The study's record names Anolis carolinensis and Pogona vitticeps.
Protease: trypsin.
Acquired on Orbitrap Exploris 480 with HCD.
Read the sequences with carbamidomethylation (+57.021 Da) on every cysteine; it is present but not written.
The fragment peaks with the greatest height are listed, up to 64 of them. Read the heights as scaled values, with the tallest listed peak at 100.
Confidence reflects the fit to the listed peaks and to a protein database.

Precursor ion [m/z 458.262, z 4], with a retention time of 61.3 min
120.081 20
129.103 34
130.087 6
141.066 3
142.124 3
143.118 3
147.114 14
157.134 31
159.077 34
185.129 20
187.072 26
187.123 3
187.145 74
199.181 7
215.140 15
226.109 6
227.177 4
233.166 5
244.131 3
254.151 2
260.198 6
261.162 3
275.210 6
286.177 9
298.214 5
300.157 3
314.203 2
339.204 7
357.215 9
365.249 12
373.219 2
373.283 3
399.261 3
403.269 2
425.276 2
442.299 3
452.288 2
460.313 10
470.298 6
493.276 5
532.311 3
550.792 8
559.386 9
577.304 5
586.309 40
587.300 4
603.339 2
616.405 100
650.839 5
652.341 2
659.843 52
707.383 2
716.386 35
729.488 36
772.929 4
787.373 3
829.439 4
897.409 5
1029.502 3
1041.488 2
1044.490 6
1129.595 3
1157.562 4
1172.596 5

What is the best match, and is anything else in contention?
TLALLFADRPAEEGAKK
P(correct): 99%
Also possible: none in contention

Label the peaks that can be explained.
y1 at 147.114; y2 at 275.210; y4 at 403.269; y5 at 532.311; y8 at 829.439; y9++ at 493.276; y10++ at 550.792; y11++ at 586.309; y12++ at 659.843; y13++ at 716.386; y14++ at 772.929; b2 at 215.140; b3 at 286.177; b4 at 399.261; y1-H2O at 129.103; y1-NH3 at 130.087; y11-H2O++ at 577.304; y12-H2O++ at 650.839; y13-H2O++ at 707.383; a2 at 187.145; int(LA-CO) at 157.134; int(AD-CO) at 159.077; int(LA) at 185.129; int(AD) at 187.072; int(LL-CO) at 199.181; int(LL) at 227.177; int(LF-CO) at 233.166; int(LF) at 261.162; int(LAL) at 298.214; imm F at 120.081

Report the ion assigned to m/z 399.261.
At m/z 399.261 the ion is b4, which denotes the first 4 residues (TLAL), charge 1+.

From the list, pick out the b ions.
b2, b3 and b4.

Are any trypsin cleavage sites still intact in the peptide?
1 skipped, after K16.

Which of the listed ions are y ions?
y1, y2, y4, y5, y8, y9, y10, y11, y12, y13 and y14.